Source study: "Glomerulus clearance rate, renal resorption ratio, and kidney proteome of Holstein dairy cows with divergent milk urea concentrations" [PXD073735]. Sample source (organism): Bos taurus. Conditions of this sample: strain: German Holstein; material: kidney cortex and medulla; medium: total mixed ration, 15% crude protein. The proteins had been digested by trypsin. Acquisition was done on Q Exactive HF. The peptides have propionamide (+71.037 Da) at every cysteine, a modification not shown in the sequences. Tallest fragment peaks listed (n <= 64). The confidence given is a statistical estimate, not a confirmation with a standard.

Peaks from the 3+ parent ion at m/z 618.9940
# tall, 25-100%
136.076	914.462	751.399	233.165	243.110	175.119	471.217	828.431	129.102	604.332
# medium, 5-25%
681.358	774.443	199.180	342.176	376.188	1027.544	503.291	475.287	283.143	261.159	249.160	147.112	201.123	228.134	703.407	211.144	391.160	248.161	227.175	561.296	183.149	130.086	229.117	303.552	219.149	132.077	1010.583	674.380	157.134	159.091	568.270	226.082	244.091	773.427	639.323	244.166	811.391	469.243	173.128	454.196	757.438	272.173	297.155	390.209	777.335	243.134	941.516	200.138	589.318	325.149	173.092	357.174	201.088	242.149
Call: NQVEPIFLYFENLTK - almost certain, 99%
Share of listed intensity explained: 59%
Bonds covered: 12 of 14
Protein's organism: Bos taurus
Observed mass: 1853.960 Da
Order not fixed by the main ion series: N1-Q2, N12-L13
What each peak is: 147.11 = y1, 248.16 = y2, 475.29 = y4, 604.33 = y5, 751.40 = y6, 914.46 = y7, 1027.54 = y8, 243.11 = b2, 342.18 = b3, 471.22 = b4, 568.27 = b5, 681.36 = b6, 828.43 = b7, 941.52 = b8, 129.10 = y1-H2O, 130.09 = y1-NH3, 226.08 = b2-NH3, 325.15 = b3-NH3, 454.20 = b4-NH3, 811.39 = b7-NH3, 183.15 = internal PI-CO, 200.14 = internal QV-CO, 201.12 = internal VE-CO, 211.14 = internal PI, 228.13 = internal QV, 229.12 = internal VE, 244.09 = internal EN, 391.16 = internal FEN, 136.08 = immonium Y
Apparently also in the isolation window: LFDIFSQQVATVIQSR, charge 3, m/z 618.00; its peaks: 175.12 = y1, 261.16 = b2, 376.19 = b3, 390.21 = y3, 503.29 = y4, 703.41 = y6, 774.44 = y7